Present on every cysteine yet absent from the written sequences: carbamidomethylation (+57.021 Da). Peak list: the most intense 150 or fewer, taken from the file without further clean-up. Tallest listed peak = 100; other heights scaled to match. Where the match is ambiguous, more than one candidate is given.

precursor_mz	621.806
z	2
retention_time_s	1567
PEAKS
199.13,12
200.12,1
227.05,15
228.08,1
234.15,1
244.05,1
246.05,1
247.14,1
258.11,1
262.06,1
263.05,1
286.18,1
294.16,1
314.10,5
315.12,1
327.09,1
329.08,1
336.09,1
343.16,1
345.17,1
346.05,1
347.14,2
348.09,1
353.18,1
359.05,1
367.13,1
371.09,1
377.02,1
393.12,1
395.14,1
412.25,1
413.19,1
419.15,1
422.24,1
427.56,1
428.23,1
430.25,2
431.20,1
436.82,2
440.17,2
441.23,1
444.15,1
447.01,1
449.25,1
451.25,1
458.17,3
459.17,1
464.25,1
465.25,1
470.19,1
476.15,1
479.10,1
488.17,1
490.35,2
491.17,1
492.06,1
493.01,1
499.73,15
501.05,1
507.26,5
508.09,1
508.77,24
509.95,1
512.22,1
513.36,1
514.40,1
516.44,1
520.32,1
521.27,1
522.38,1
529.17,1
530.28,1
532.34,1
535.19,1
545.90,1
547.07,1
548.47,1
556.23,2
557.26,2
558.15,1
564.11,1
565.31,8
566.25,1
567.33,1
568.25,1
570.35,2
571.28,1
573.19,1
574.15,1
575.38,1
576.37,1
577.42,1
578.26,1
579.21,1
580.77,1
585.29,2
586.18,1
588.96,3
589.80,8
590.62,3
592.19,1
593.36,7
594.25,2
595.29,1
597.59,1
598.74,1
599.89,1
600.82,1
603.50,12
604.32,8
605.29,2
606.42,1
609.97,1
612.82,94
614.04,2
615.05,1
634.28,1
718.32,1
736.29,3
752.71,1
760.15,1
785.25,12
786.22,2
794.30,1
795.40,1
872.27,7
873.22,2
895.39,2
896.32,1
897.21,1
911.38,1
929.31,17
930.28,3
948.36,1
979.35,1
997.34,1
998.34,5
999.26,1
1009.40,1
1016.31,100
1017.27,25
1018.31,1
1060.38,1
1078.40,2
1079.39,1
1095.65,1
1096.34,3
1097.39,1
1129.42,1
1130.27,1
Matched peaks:
507.26 y4
785.25 y6
872.27 y7
929.31 y8
1016.31 y9
508.77 y9^2
565.31 y10^2
227.05 b2
314.10 b3
458.17 b5
736.29 b7
1096.34 b10
998.34 y9-H2O
499.73 y9-H2O^2
440.17 b5-H2O
199.13 a2
612.82 precursor-H2O^2
441.23 b5-H2O 13C
459.17 b5 13C
508.09 y4 13C
786.22 y6 13C
873.22 y7 13C
930.28 y8 13C
999.26 y9-H2O 13C
1017.27 y9 13C
1097.39 b10 13C
Rank 1: LLSGSYDCTVK
Chance of being right: 0.99
Elemental formula: C53H87N13O19S; Cleavages seen: 7 of 10; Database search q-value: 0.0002; Measured neutral mass: 1241.597 Da

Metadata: Recorded for this sample: run type: standard; material: synthetic tryptic peptide pool. Data were collected with CID fragmentation on Orbitrap Fusion ETD. MS2 resolution: low (0.5 m/z tolerance). No biological sample was used; the peptides were synthesised.